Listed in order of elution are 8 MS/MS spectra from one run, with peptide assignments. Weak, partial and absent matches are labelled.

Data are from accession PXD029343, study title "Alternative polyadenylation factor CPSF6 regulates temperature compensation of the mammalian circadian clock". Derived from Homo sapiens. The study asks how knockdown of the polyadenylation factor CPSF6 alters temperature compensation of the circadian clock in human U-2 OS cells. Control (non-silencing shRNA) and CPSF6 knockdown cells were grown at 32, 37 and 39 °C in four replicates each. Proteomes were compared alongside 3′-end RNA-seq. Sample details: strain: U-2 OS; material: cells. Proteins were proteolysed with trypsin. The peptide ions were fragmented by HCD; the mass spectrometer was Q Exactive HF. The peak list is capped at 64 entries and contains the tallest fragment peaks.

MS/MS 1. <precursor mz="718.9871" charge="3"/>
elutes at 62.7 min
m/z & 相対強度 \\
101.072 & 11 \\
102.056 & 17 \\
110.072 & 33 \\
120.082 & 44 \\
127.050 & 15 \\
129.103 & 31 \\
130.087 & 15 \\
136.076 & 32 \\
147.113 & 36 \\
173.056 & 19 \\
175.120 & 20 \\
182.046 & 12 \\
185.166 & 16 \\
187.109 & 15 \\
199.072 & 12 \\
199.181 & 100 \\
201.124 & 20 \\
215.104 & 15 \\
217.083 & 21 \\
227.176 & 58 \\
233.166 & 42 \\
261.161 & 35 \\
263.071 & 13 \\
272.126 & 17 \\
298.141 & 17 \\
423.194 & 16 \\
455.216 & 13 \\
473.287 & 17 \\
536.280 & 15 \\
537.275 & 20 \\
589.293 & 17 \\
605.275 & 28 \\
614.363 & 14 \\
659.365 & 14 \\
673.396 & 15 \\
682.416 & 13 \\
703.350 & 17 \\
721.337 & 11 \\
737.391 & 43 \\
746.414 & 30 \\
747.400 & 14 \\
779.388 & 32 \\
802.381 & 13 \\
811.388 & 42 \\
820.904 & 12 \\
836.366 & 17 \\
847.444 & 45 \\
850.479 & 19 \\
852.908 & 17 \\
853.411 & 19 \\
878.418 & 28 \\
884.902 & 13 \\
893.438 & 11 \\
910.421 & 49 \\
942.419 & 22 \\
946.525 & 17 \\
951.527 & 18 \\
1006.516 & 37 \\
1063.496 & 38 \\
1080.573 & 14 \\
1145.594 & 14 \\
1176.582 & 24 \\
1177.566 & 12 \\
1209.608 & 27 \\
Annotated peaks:
- y1, 147.11
- y9, 1177.57
- y9++, 589.29
- y11++, 703.35
- y13++, 811.39
- y14++, 884.90
- y15++, 942.42
- b2, 173.06
- b3, 272.13
- y1-H2O, 129.10
- y1-NH3, 130.09
- y13-H2O++, 802.38
- y14-CH4SO++, 852.91
- y15-CH4SO++, 910.42
- immonium E, 102.06
- immonium H, 110.07
- immonium F, 120.08
- y14-CH4SO++ iso1, 853.41
Proposed sequence: GDVDM[Oxidation]SEVEHFM[Dioxidation]PILMEK [very weak, 20%]; else GDVDM[Oxidation]SEVEHFMPILM[Dioxidation]EK [very weak, 15%]

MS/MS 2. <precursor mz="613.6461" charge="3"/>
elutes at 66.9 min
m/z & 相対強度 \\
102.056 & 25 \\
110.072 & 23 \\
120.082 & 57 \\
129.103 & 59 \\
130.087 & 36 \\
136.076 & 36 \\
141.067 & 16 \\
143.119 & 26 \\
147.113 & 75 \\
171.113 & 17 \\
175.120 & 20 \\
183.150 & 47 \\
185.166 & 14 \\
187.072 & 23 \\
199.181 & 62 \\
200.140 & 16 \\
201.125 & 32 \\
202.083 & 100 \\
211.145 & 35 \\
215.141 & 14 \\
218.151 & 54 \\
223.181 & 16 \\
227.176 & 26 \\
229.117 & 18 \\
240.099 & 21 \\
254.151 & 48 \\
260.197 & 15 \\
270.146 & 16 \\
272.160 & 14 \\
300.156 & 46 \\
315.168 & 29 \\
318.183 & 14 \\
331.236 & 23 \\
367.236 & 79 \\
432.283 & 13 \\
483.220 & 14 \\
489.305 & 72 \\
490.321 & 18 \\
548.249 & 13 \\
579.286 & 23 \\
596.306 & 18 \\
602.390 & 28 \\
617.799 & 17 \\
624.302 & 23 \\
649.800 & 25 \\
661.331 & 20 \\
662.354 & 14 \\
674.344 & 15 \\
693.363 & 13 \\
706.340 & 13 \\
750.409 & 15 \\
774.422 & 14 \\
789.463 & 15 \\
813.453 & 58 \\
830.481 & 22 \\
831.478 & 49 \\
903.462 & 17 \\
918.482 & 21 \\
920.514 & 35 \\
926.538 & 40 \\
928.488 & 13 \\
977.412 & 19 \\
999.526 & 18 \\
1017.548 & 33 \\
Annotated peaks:
- y1, 147.11
- y2, 260.20
- y7, 693.36
- y12++, 649.80
- y13++, 706.34
- b2, 202.08
- b3, 315.17
- y1-H2O, 129.10
- y1-NH3, 130.09
- y12-CH4SO++, 617.80
- y13-CH4SO++, 674.34
- GFL internal, 318.18
- immonium H, 110.07
- immonium F, 120.08
- immonium Y, 136.08
Proposed sequence: SNILIYM[Oxidation]TGHGGN[Deamidated]GFLK [moderate, 75%]

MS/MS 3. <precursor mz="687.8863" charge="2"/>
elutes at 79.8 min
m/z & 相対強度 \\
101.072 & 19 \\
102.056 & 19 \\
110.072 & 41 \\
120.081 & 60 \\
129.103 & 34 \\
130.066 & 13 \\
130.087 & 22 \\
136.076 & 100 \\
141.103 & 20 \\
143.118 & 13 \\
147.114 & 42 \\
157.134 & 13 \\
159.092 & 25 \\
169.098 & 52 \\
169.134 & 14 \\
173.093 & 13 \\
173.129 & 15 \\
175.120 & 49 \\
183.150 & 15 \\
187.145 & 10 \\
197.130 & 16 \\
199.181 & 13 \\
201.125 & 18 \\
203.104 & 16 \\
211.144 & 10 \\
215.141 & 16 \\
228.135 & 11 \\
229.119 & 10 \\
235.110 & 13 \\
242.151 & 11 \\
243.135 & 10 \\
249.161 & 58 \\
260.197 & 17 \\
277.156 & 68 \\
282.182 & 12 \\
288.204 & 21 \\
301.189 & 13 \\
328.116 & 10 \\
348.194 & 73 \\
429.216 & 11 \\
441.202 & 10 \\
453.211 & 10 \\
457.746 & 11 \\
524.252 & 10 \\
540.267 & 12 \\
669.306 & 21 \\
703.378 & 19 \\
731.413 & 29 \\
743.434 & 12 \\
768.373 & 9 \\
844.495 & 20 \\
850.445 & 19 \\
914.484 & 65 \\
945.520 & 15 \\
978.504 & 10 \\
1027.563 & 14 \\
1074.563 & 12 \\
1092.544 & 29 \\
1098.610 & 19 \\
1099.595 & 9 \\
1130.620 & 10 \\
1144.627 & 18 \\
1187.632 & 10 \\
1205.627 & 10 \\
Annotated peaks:
- y1, 147.11
- y8, 914.48
- y8++, 457.75
- y9, 1027.56
- y10, 1098.61
- b2, 277.16
- b3, 348.19
- y1-H2O, 129.10
- y1-NH3, 130.09
- a2, 249.16
- ALP internal, 282.18
- PDD internal, 328.12
- LPDD internal, 441.20
- PDDLV internal, 540.27
- immonium E, 102.06
- immonium Y, 136.08
Proposed sequence: IYALPDDLVEVK [weak, 60%]

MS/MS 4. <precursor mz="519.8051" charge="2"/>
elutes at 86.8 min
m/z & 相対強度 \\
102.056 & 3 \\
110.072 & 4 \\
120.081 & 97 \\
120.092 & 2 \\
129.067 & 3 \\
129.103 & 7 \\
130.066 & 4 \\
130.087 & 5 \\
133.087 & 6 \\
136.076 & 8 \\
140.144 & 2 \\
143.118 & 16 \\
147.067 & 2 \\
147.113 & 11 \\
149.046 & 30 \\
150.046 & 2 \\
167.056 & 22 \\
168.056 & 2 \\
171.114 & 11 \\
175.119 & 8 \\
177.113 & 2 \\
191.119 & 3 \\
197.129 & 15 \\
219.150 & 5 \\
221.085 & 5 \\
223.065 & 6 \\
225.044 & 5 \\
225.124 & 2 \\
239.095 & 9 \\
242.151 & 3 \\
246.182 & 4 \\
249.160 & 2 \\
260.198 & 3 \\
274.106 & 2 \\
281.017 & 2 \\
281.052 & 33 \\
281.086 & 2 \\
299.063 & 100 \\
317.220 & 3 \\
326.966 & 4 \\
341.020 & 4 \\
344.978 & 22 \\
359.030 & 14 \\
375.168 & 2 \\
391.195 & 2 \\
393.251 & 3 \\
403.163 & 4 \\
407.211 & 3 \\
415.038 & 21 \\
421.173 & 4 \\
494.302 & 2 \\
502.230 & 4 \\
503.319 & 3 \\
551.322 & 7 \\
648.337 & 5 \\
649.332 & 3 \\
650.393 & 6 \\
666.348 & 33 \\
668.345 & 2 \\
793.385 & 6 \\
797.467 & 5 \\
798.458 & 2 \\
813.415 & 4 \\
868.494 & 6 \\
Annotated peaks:
- y1, 147.11
- y2, 260.20
- y3, 317.22
- y5, 503.32
- y6, 650.39
- y7, 797.47
- y8, 868.49
- b2, 171.11
- b3, 242.15
- y1-H2O, 129.10
- y1-NH3, 130.09
- a2, 143.12
- immonium F, 120.08
Proposed sequence: GLAFFSVGLK [strong, 95%]
Modified residues: none
Mass error: +4.5 ppm

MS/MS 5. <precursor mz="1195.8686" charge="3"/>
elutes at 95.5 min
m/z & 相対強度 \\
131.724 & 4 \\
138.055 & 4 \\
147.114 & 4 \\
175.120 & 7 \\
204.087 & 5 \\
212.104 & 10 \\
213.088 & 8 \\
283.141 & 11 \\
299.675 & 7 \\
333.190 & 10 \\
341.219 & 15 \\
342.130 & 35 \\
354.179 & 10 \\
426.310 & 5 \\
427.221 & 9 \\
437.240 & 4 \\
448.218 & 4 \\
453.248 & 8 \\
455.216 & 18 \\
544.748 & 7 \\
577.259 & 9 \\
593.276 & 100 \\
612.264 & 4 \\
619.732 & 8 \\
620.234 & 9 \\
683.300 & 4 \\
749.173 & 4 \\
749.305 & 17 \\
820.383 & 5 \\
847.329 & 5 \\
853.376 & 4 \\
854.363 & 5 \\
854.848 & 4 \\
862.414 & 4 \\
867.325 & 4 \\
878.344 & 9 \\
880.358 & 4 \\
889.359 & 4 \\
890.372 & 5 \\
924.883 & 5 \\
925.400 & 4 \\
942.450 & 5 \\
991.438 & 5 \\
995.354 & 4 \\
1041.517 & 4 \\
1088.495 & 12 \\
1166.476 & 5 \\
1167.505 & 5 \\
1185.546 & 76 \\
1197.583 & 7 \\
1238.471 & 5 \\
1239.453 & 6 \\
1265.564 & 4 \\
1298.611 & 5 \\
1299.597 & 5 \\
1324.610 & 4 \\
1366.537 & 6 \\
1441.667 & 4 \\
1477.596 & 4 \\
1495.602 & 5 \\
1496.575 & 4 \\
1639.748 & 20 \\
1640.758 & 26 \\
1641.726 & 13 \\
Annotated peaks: none
Proposed sequence: no reliable match

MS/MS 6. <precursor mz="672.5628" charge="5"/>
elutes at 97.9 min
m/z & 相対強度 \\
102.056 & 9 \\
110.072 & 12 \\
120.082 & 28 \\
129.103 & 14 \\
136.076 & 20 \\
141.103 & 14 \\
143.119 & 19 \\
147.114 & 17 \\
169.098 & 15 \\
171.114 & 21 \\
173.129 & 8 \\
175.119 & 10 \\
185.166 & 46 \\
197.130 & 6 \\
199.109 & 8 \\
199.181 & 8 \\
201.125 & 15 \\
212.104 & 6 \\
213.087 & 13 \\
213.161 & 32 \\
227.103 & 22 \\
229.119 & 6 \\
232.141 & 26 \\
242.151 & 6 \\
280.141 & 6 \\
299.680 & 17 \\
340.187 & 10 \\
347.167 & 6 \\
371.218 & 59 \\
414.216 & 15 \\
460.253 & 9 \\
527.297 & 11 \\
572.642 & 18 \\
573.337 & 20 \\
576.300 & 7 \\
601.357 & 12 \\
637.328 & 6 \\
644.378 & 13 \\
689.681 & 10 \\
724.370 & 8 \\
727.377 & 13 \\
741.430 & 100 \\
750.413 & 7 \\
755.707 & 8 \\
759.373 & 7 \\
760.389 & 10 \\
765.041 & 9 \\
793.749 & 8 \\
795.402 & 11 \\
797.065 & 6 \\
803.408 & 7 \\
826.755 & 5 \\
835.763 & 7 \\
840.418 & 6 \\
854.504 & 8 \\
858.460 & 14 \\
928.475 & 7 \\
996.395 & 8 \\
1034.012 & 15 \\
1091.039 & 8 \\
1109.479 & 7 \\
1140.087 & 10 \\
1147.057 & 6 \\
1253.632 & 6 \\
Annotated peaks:
- y1, 175.12
- y2, 232.14
- y3, 347.17
- y4, 460.25
- y5, 573.34
- y6, 644.38
- y7, 741.43
- y7++, 371.22
- y8, 854.50
- b2, 213.16
- b20++, 1140.09
- b20+++, 760.39
- b22+++, 835.76
- a2, 185.17
- AP-CO internal, 141.10
- GL-CO internal, 143.12
- AP internal, 169.10
- GL internal, 171.11
- LS-CO internal, 173.13
- PE-CO internal, 199.11
- LS internal, 201.13
- PN internal, 212.10
- PE internal, 227.10
- LD internal, 229.12
- PEI internal, 340.19
- immonium E, 102.06
- immonium H, 110.07
- immonium F, 120.08
Proposed sequence: VLLSLEHGLW[Oxidation]APNLHFHSPNPEIPALLDGR [very weak, 30%]

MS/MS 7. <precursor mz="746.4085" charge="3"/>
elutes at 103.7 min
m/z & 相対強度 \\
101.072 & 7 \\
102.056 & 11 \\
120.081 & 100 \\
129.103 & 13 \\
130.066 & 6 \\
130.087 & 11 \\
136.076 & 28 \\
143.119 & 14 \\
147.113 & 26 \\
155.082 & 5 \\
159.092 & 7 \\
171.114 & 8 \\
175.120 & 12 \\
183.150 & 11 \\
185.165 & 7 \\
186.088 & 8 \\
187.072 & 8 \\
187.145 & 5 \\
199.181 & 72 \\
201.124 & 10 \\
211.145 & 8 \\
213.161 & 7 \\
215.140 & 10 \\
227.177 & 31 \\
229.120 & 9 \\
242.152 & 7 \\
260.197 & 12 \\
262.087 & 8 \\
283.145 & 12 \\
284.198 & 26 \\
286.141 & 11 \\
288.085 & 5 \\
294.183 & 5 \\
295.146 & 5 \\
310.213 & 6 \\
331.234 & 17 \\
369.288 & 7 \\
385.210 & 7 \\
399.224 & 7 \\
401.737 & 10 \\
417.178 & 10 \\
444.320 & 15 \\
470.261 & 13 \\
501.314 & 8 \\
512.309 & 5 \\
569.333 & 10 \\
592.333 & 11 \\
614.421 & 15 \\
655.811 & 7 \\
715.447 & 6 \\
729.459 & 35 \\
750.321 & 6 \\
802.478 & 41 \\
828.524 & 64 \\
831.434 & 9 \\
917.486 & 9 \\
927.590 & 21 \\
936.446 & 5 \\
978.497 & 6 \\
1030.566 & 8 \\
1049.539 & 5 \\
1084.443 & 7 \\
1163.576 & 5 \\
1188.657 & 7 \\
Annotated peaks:
- y1, 147.11
- y2, 260.20
- y3, 331.23
- y4, 444.32
- y6, 614.42
- y7, 729.46
- y8, 828.52
- y9, 927.59
- y11, 1188.66
- b2, 227.18
- b3, 284.20
- b5, 512.31
- b6, 569.33
- b8, 831.43
- b9, 978.50
- b10, 1049.54
- b11, 1163.58
- y1-H2O, 129.10
- y1-NH3, 130.09
- a2, 199.18
- IG-CO internal, 143.12
- IG internal, 171.11
- VL-CO internal, 185.17
- AN internal, 186.09
- DA internal, 187.07
- IN[Deamidated]-CO internal, 201.12
- VL internal, 213.16
- IN[Deamidated] internal, 229.12
- NM[Oxidation] internal, 262.09
- GIN[Deamidated] internal, 286.14
- N[Deamidated]GD internal, 288.09
- FF internal, 295.15
- VVDA internal, 385.21
- IGIN[Deamidated] internal, 399.22
- immonium F, 120.08
Proposed sequence: IIGIN[Deamidated]GDFFANM[Oxidation]VVDAVLAIK [strong, 95%]
Modified residues: deamidation on N5 and oxidation on M12
Mass error: +10.0 ppm

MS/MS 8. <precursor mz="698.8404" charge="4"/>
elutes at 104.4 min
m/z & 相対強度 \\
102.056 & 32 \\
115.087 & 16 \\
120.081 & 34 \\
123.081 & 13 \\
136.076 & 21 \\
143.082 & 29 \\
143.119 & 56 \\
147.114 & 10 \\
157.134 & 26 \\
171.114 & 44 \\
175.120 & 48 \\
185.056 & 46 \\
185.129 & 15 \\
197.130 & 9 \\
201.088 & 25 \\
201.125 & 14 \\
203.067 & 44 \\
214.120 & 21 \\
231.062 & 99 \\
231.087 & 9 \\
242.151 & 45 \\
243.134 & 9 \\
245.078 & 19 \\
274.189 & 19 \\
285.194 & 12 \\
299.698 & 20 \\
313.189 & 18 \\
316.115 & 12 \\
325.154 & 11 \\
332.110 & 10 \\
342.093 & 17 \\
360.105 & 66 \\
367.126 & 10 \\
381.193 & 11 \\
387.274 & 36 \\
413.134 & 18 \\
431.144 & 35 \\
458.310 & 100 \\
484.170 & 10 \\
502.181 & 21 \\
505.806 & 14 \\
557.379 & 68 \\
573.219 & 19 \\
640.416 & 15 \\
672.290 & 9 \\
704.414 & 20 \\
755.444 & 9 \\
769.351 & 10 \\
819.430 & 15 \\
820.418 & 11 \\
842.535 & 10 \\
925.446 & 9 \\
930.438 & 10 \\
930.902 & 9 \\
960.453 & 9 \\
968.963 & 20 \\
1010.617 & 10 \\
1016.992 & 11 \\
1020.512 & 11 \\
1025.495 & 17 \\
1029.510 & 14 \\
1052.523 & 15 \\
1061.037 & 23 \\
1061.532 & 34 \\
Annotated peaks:
- y1, 175.12
- y2, 274.19
- y3, 387.27
- y4, 458.31
- y5, 557.38
- y6, 704.41
- y16++, 925.45
- y17++, 968.96
- y18++, 1025.50
- b2, 231.06
- b3, 360.11
- b4, 431.14
- b5, 502.18
- b6, 573.22
- b7, 672.29
- b18++, 930.90
- y6-CH4SO, 640.42
- y7-CH4SO, 755.44
- y17-NH3++, 960.45
- y18-NH3++, 1016.99
- b3-H2O, 342.09
- b4-H2O, 413.13
- b5-H2O, 484.17
- a2, 203.07
- a3, 332.11
- AA-CO internal, 115.09
- AA internal, 143.08
- AV-CO internal, 143.12
- AL-CO internal, 157.13
- AV internal, 171.11
- AL internal, 185.13
- EA internal, 201.09
- LS internal, 201.13
- AAA internal, 214.12
- AAV internal, 242.15
- DE internal, 245.08
- AAAV internal, 313.19
- DEA internal, 316.12
- immonium E, 102.06
Proposed sequence: DDEAAAVALSSLIHALDDLDM[Oxidation]VAIVR plus an iron(III) ion in place of three protons (+52.911 Da), site not determined [strong, 90%]